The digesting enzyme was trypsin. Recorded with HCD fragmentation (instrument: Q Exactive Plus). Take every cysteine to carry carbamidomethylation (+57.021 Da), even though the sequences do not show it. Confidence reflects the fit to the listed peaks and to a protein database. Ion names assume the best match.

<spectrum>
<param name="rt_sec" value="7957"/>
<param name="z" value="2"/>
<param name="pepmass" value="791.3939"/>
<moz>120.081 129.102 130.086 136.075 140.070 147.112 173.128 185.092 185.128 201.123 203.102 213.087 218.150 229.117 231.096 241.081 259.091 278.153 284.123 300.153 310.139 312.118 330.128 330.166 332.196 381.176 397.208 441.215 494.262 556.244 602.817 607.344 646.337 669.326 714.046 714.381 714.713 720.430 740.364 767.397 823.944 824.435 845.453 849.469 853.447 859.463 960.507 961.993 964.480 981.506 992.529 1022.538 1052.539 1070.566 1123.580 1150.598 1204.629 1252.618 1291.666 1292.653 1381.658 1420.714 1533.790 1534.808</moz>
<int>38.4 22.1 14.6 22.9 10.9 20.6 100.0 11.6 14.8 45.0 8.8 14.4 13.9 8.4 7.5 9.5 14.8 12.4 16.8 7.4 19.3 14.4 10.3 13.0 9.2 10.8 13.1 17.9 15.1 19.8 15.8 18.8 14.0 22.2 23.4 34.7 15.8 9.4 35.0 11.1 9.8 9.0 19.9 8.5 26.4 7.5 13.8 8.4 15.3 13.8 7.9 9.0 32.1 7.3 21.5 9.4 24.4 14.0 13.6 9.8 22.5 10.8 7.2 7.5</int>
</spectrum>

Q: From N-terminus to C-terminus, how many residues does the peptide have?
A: 14 amino acid residues.

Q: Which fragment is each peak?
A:
- 129.102: y1-18
- 130.086: y1-17
- 136.075: Imm-Y
- 147.112: y1
- 173.128: a2
- 185.128: internal LA
- 201.123: b2
- 229.117: internal VE
- 231.096: internal EE-28
- 241.081: internal EE-18
- 259.091: internal EE
- 278.153: y2
- 300.153: internal ALD
- 312.118: internal EEA-18
- 330.128: internal EEA
- 330.166: b3
- 441.215: y3
- 556.244: y4
- 669.326: y5
- 740.364: y6
- 853.447: y7
- 964.480: y8-17
- 981.506: y8
- 1052.539: y9
- 1123.580: y10
- 1252.618: y11
- 1381.658: y12

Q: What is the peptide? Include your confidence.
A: TVEEAAQLALDYMK [very high]

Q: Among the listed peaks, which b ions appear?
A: b2 and b3.

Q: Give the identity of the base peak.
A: The identity of the m/z 173.128 peak is a2: the first 2 residues (TV), charge 1+, minus CO.

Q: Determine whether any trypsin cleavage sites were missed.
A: No site was missed.